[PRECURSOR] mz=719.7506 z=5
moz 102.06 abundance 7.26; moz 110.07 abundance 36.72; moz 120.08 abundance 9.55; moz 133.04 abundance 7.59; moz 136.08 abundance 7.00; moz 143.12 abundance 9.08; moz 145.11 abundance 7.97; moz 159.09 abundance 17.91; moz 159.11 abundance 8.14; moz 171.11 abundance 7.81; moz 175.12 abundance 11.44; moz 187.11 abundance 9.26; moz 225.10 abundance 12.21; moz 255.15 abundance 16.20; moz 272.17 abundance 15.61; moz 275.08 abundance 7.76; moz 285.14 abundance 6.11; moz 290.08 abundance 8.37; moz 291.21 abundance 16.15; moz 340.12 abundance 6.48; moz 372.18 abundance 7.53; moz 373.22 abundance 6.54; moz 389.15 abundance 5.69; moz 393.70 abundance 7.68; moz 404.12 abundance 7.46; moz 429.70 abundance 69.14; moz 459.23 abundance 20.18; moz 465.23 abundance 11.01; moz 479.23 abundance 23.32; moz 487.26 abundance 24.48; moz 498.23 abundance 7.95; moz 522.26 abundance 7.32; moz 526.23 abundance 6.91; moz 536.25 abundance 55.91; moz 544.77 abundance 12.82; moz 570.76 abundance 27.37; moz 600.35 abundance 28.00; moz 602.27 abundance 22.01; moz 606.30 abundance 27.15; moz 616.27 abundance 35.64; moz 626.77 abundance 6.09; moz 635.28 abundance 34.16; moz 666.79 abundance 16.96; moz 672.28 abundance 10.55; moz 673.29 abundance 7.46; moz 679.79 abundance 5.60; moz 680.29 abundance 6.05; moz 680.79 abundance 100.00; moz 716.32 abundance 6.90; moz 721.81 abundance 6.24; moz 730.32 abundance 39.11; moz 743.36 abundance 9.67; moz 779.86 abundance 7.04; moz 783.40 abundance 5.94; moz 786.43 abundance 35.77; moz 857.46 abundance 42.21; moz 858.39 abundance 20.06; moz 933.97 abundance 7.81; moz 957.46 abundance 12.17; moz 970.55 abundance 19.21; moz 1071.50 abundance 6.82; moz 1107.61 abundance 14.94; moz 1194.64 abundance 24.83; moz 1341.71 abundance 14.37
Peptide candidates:
- [iTRAQ4plex]-ANEFHDVNC[Carbamidomethyl]EVVAVSVDSHFSHLAWINTPR	99%
Mods: an iTRAQ 4-plex tag on the N-terminus and carbamidomethylation on C9
Elemental formula: C156[13C]3H236N45[15N]O48S
Theoretical neutral mass: 3593.7232 Da
Bonds covered: 23 of 29
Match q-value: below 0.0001
Protein match: Thioredoxin-dependent peroxide reductase, mitochondrial (Prdx3, P20108)
Species: Mus musculus
Order taken from the database: A1-E3, A13-V14, S15-D17, S18-H19
What each peak is: 680.79 is b10(2+), 429.70 is b6(2+), 536.25 is b8(2+), 857.46 is y7, 730.32 is b11(2+), 110.07 is immonium H, 786.43 is y6, 616.27 is b9(2+), 600.35 is y5, 606.30 is b4, 1194.64 is y10, 487.26 is y4, 479.23 is b7(2+), 459.23 is b3, 858.39 is b6, 970.55 is y8, 159.09 is immonium W, 255.15 is y2-NH3, 272.17 is y2, 1107.61 is y9, 1341.71 is y11, 225.10 is int(SH), 957.46 is b7, 175.12 is y1, 672.28 is b10-NH3(2+), 743.36 is b5, 120.08 is immonium F, 187.11 is int(VS), 143.12 is int(VA-CO), 290.08 is int(C[Carbamidomethyl]E), 159.11 is int(VS-CO), 145.11 is cleaved tag, 933.97 is y16(2+), 171.11 is int(VA), 275.08 is int(NC[Carbamidomethyl]), 133.04 is immonium C(cam), 372.18 is b5(2+), 404.12 is int(NC[Carbamidomethyl]E), 102.06 is immonium E, 779.86 is b12(2+), 1071.50 is b8, 373.22 is y3, 340.12 is int(DSH), 721.81 is b11-NH3(2+), 285.14 is int(FH), 783.40 is y13(2+), 389.15 is int(C[Carbamidomethyl]EV)

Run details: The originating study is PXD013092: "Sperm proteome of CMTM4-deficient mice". Species: Mus musculus. Experimental condition: material: sperm; itraq mix: Cmtm4 knockout and wild type. Cleaved with trypsin. The instrument in this experiment was Q Exactive.